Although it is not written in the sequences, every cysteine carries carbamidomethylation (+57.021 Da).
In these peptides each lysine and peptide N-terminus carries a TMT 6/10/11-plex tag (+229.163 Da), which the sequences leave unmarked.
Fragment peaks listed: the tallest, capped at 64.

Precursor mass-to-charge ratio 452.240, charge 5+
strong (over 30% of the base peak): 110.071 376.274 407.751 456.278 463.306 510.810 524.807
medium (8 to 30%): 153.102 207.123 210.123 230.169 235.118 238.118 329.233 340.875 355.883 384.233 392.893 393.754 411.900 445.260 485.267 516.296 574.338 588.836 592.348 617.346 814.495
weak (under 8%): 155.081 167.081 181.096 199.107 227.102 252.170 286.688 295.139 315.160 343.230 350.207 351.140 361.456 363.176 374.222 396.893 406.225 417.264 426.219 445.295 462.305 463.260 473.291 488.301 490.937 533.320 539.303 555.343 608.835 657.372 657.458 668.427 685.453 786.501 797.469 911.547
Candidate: RVSLEPHQGPGT[+79.9663]PESK
Est. probability: 99%
Mods: phosphorylation on T12 | Calculated mass: 2256.1669 Da | Explained intensity: 67% | Bond coverage: 11 of 15 | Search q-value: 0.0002 | Protein match: Nuclear mitotic apparatus protein 1 (NUMA1, Q14980) | Residues: 1989-2004 | Organism: Homo sapiens | Neutral mass: 2256.164 Da
Fragment annotation: y1 = 376.27 | y2 = 463.31 | y3 = 592.35 | b3++ = 286.69 | b4 = 685.45 | b4++ = 343.23 | b5 = 814.50 | b5++ = 407.75 | b6 = 911.55 | b6++ = 456.28 | b7++ = 524.81 | b7+++ = 350.21 | b8++ = 588.84 | b8+++ = 392.89 | b9++ = 617.35 | b9+++ = 411.90 | b11+++ = 463.26 | y2-H2O = 445.30 | y3-H2O = 574.34 | b3-NH3 = 555.34 | b4-NH3 = 668.43 | b5-NH3 = 797.47 | b7-NH3++ = 516.30 | b9-NH3++ = 608.84 | a4 = 657.46 | a5 = 786.50 | internal GP = 155.08 | internal EP-CO = 199.11 | internal PH-CO = 207.12 | internal EP = 227.10 | internal PH = 235.12 | internal PHQ = 363.18 | imm(H) = 110.07 | cleaved tag = 230.17

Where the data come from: Organism: Homo sapiens. Sample details: strain: KKU-100; material: biliary tract cancer cells; extract: IMAC phosphopeptide enrichment. Enzymatic digestion was performed using trypsin. The peptides were measured on Q Exactive.